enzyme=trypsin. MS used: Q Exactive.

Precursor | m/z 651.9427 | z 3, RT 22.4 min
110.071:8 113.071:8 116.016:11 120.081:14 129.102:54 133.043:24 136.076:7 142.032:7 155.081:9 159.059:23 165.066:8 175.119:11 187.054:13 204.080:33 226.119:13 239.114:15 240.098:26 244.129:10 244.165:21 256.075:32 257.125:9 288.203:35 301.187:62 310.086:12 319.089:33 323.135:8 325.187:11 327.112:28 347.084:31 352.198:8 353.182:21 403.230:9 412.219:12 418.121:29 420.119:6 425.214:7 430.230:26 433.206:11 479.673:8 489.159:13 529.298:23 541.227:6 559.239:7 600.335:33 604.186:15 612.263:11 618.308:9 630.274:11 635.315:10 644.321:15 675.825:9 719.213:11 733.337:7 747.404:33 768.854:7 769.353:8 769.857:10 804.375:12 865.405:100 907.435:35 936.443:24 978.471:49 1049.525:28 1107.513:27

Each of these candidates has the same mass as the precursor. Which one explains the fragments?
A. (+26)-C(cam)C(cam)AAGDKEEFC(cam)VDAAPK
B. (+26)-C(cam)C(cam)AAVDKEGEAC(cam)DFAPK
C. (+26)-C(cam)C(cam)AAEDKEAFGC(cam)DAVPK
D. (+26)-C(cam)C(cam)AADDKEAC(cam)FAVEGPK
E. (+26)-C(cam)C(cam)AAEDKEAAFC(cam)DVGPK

D fits best. Matches (b and y ions) = 10 for A, 8 for B, 9 for C, 20 for D and 9 for E.

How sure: 0.90
Fragment assignments: {"244.165": "y2", "301.187": "y3", "430.230": "y4", "529.298": "y5", "600.335": "y6", "747.404": "y7", "907.435": "y8", "978.471": "y9", "1107.513": "y10", "618.308": "y11++", "675.825": "y12++", "733.337": "y13++", "768.854": "y14++", "804.375": "y15++", "187.054": "b1", "347.084": "b2", "418.121": "b3", "489.159": "b4", "604.186": "b5", "719.213": "b6", "129.102": "y1-H2O", "412.219": "y4-H2O", "479.673": "b8-H2O++", "159.059": "a1", "319.089": "a2", "155.081": "internal GP", "244.129": "internal DK", "120.081": "Imm-F", "133.043": "Imm-C(cam)", "769.353": "y14++ 13C", "769.857": "y14++ 13C2"}